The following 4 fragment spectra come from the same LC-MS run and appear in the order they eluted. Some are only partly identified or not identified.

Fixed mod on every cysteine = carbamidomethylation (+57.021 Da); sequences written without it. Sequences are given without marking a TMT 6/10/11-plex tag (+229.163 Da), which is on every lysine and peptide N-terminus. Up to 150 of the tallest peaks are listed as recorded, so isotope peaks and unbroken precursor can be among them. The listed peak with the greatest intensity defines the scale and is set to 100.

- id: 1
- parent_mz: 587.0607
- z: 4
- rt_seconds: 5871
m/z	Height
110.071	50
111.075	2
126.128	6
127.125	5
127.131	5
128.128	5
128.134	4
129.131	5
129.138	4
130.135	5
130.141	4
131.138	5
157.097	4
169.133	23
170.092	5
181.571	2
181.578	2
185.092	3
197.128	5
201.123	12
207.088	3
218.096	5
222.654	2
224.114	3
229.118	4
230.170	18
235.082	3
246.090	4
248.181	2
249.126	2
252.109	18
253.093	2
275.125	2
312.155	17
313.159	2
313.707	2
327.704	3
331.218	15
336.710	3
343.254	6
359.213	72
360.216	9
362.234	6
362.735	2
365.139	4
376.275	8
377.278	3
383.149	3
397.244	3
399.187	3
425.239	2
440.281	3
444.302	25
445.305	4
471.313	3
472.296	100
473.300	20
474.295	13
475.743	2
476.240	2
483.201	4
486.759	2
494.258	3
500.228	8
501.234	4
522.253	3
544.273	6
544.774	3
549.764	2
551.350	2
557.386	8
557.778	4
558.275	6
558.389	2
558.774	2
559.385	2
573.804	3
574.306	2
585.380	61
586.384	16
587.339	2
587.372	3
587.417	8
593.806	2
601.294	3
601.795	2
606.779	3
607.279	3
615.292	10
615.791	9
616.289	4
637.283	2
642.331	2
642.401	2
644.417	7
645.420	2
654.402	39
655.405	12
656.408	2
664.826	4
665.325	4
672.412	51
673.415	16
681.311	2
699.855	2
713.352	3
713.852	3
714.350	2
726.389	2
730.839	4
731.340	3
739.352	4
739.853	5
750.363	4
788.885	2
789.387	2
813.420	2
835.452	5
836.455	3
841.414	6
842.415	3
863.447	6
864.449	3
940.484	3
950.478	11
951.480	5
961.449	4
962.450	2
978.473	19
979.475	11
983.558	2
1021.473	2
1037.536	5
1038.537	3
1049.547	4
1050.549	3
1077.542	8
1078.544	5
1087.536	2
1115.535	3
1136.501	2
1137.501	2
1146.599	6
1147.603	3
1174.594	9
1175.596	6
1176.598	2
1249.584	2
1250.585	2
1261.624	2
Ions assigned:
imm H 110.071
imm H M+1 111.075
reporter 126.128
reporter 127.125
reporter 127.131
reporter 128.128
reporter 128.134
reporter 129.131
reporter 129.138
reporter 130.135
reporter 130.141
reporter 131.138
int SP-CO 157.097
int PV-CO 169.133
int SP 185.092
int PV 197.128
int LS 201.123
int NM-CO 218.096
int NH-CO 224.114
int DI 229.118
tag ion 230.170
int NM 246.090
y(2) 249.126
int NH 252.109
int HH 275.125
int PVD 312.155
int PVD M+1 313.159
a(1) 331.218
b(1) 359.213
b(1) M+1 360.216
int HNM 383.149
int LSPV 397.244
int SPVD 399.187
int PVDI 425.239
a(2) 444.302
a(2) M+1 445.305
b(2) 472.296
b(2) M+1 473.300
y(4)-NH3 483.201
y(4) 500.228
y(4) M+1 501.234
int RNNH 522.253
a(3) 557.386
a(3) M+1 558.389
b(3) 585.380
b(3) M+1 586.384
y(5) 637.283
a(4) 644.417
a(4) M+1 645.420
b(4)-H2O 654.402
b(4)-H2O M+1 655.405
b(4)-H2O M+2 656.408
b(4) 672.412
b(4) M+1 673.415
y(12)-NH3++ 730.839
y(12)-NH3++ M+1 731.340
y(12)++ 739.352
y(12)++ M+1 739.853
y(13)++ 788.885
y(13)++ M+1 789.387
b(7) 983.558
y(8) 1021.473
y(9) 1136.501
y(9) M+1 1137.501
y(10) 1249.584
y(10) M+1 1250.585
Likeliest peptide: EILSPVDIIDRNNHHNMV
Confidence in the match: 99%
Modifications: only the fixed ones
Elemental formula: C98[13C]4H166N29[15N]O31S
Matched intensity: 69%
Organism: Mus musculus

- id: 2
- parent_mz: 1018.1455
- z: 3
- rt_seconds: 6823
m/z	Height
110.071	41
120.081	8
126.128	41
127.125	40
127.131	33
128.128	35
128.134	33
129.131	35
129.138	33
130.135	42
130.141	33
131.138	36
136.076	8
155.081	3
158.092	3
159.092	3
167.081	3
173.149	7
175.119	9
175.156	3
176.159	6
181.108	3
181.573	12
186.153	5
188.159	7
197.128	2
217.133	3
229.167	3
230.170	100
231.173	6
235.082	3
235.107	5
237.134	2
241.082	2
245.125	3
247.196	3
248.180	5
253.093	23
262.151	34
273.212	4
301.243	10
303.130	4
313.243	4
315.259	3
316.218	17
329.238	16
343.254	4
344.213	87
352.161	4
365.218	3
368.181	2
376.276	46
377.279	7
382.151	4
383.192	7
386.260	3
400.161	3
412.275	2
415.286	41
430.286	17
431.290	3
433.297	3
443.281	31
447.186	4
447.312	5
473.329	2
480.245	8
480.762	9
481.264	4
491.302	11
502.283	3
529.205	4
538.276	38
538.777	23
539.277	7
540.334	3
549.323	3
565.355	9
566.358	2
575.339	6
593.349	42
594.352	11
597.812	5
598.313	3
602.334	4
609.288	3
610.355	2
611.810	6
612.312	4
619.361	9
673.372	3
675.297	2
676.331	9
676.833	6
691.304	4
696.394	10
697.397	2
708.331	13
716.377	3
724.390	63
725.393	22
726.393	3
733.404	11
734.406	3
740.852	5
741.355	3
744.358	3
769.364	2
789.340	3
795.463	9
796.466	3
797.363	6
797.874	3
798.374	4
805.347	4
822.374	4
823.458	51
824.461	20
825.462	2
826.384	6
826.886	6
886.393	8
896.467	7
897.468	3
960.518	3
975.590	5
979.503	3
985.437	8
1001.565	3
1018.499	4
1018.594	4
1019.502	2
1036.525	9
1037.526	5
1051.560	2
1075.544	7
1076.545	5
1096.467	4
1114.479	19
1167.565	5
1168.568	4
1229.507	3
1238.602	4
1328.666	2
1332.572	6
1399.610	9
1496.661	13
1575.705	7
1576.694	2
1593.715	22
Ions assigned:
imm H 110.071
imm F 120.081
reporter 126.128
reporter 127.125
reporter 127.131
reporter 128.128
reporter 128.134
reporter 129.131
reporter 129.138
reporter 130.135
reporter 130.141
reporter 131.138
imm Y 136.076
tag ion 230.170
tag ion M+1 231.173
a(1) 301.243
b(1) 329.238
int VHD 352.161
y(1) 376.276
y(1) M+1 377.279
int HDF 400.161
b(2)-H2O 412.275
b(2) 430.286
b(2) M+1 431.290
b(6)++ 480.762
b(6)++ M+1 481.264
y(2) 491.302
int HDFE 529.205
b(7)++ 538.276
b(7)++ M+1 538.777
b(7)++ M+2 539.277
a(3) 565.355
a(3) M+1 566.358
b(3)-H2O 575.339
b(3) 593.349
b(3) M+1 594.352
y(3)-NH3 602.334
b(8)++ 611.810
b(8)++ M+1 612.312
y(3) 619.361
b(9)++ 676.331
b(9)++ M+1 676.833
a(4) 696.394
a(4) M+1 697.397
y(4)-NH3 716.377
b(4) 724.390
b(4) M+1 725.393
b(4) M+2 726.393
y(4) 733.404
y(4) M+1 734.406
b(10)++ 740.852
b(10)++ M+1 741.355
b(11)++ 769.364
a(5) 795.463
a(5) M+1 796.466
b(5) 823.458
b(5) M+1 824.461
b(5) M+2 825.462
b(13)++ 826.384
b(13)++ M+1 826.886
y(5) 896.467
y(5) M+1 897.468
b(6) 960.518
b(7) 1075.544
b(7) M+1 1076.545
y(8)-CH4SO 1167.565
y(8)-CH4SO M+1 1168.568
y(9)-CH4SO 1238.602
Likeliest peptide: VTYMVHDFEEGGGVAM[Oxidation]GMYNQDK
Confidence in the match: 65%
Runners-up: VTYMVHDFEEGGGVAMGM[Oxidation]YNQDK (confidence 35%)
Localization is not certain.
Organism: Mus musculus

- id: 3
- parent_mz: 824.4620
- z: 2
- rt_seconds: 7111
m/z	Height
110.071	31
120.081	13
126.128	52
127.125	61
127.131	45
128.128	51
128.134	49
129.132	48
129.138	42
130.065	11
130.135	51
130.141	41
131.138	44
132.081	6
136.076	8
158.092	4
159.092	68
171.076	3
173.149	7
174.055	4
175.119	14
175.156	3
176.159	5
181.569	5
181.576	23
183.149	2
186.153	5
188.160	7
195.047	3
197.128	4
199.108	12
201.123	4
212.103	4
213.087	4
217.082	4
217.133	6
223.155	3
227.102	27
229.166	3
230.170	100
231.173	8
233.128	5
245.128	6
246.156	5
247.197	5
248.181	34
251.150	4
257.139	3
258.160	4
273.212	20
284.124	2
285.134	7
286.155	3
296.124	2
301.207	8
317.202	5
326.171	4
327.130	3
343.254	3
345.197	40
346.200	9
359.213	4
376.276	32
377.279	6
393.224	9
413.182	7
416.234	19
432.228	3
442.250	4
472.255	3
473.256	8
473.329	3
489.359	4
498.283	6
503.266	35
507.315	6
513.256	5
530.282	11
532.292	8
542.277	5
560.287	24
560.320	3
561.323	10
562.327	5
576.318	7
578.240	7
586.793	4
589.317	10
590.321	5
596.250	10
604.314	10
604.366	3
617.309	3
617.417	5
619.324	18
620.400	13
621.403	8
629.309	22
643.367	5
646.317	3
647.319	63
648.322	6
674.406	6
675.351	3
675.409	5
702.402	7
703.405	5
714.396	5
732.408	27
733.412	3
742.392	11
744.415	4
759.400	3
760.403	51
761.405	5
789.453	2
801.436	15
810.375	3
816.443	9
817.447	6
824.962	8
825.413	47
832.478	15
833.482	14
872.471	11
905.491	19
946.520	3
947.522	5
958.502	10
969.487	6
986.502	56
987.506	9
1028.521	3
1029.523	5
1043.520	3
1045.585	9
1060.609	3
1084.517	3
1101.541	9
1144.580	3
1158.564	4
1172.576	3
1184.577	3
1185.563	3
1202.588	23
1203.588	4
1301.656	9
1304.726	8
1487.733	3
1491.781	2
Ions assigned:
imm F 120.081
reporter 126.128
reporter 127.125
reporter 127.131
reporter 128.128
reporter 128.134
reporter 129.132
reporter 129.138
reporter 130.135
reporter 130.141
reporter 131.138
tag ion 230.170
tag ion M+1 231.173
a(1) 317.202
b(1) 345.197
b(1) M+1 346.200
y(1) 376.276
y(1) M+1 377.279
b(2) 442.250
y(2) 507.315
a(3) 561.323
a(3) M+1 562.327
b(3) 589.317
b(3) M+1 590.321
y(3) 620.400
y(3) M+1 621.403
y(9)-H2O++ 643.367
a(4) 674.406
a(4) M+1 675.409
b(4) 702.402
b(4) M+1 703.405
b(5) 816.443
b(5) M+1 817.447
y(5) 832.478
y(5) M+1 833.482
y(6) 946.520
b(7) 1028.521
Likeliest peptide: DPFLNPDLMK
Confidence in the match: 90%
Modifications: only the fixed ones
Elemental formula: C70[13C]8H124N14[15N]2O20S
Matched intensity: 43%
Organism: Mus musculus
Likely also present: ADGSSLPEWVTDNAGTLHFAR, charge 3, m/z 825.08; its peaks: y(1) 175.119, y(2) 246.156, y(3) 393.224, b(2) 416.234, b(3) 473.256, y(4) 530.282, b(4) 560.287, b(5) 647.319, y(6) 744.415, b(6) 760.403, y(7) 801.436, y(8) 872.471, b(8) 986.502, y(10) 1101.541, b(9) 1172.576, y(11) 1202.588, y(12) 1301.656, y(13) 1487.733

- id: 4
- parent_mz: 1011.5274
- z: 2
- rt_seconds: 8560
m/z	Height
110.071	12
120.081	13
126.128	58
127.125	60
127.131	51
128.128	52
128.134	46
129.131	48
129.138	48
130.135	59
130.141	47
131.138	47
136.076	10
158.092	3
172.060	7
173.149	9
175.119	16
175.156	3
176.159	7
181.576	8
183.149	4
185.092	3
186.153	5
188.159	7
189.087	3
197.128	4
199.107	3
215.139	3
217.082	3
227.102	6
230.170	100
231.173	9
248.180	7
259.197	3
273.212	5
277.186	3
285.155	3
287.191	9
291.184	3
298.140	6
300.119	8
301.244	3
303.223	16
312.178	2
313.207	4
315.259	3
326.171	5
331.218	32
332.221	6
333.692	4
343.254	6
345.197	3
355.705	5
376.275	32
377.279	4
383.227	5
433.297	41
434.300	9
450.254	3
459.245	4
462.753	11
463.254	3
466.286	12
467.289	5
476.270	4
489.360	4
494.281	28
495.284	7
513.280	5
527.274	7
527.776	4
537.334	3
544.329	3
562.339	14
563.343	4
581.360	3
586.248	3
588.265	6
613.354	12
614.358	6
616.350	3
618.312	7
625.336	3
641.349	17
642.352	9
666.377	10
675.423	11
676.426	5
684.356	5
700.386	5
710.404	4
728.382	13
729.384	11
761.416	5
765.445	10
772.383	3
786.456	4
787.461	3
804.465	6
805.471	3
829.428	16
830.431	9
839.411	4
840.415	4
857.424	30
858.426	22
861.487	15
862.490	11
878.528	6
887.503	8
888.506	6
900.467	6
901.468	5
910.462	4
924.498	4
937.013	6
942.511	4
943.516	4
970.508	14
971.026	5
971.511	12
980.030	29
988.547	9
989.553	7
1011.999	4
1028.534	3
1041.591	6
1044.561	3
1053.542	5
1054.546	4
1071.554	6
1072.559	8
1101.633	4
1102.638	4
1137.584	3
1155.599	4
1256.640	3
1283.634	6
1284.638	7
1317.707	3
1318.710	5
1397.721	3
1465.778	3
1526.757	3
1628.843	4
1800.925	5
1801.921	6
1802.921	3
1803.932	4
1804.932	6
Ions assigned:
imm F 120.081
reporter 126.128
reporter 127.125
reporter 127.131
reporter 128.128
reporter 128.134
reporter 129.131
reporter 129.138
reporter 130.135
reporter 130.141
reporter 131.138
imm Y 136.076
tag ion 230.170
tag ion M+1 231.173
a(1) 303.223
b(1) 331.218
b(1) M+1 332.221
y(1) 376.275
y(1) M+1 377.279
y(2) 433.297
y(2) M+1 434.300
a(2) 466.286
a(2) M+1 467.289
b(2)-H2O 476.270
b(2) 494.281
b(2) M+1 495.284
y(3)-H2O 544.329
y(3) 562.339
y(3) M+1 563.343
a(3) 613.354
a(3) M+1 614.358
b(3) 641.349
b(3) M+1 642.352
y(4) 675.423
y(4) M+1 676.426
a(4) 700.386
b(4) 728.382
b(4) M+1 729.384
y(5)-H2O 786.456
y(5)-H2O M+1 787.461
y(5) 804.465
y(5) M+1 805.471
a(5) 829.428
a(5) M+1 830.431
b(5)-H2O 839.411
b(5)-H2O M+1 840.415
b(5) 857.424
b(5) M+1 858.426
y(6)-CH4SO 887.503
y(6)-CH4SO M+1 888.506
a(6) 942.511
a(6) M+1 943.516
b(6) 970.508
b(6) M+1 971.511
y(7)-CH4SO 988.547
y(7)-CH4SO M+1 989.553
b(7)-H2O 1053.542
b(7)-H2O M+1 1054.546
b(7) 1071.554
b(7) M+1 1072.559
y(8)-CH4SO 1101.633
y(8)-CH4SO M+1 1102.638
b(9)-CH4SO 1283.634
b(9)-CH4SO M+1 1284.638
y(10)-CH4SO 1317.707
y(10)-CH4SO M+1 1318.710
Likeliest peptide: TYFSELTM[Oxidation]ELEGK
Confidence in the match: 99%
Modifications: oxidation on M8
Elemental formula: C85[13C]8H146N16[15N]2O29S
Matched intensity: 72%
Organism: Mus musculus

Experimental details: Organism of origin: Mus musculus. Sample details: strain: C57BL/6J background; material: hippocampus; time: postnatal day 20; extract: total proteome (phospho-enrichment flow-through), high-pH reversed-phase fraction; tmt mix: 5 control and 5 Ndr1/2 double knockout hippocampi; fraction: high-pH fraction 4. The digest was prepared with trypsin. The instrument was Orbitrap Eclipse, and the fragmentation method was HCD.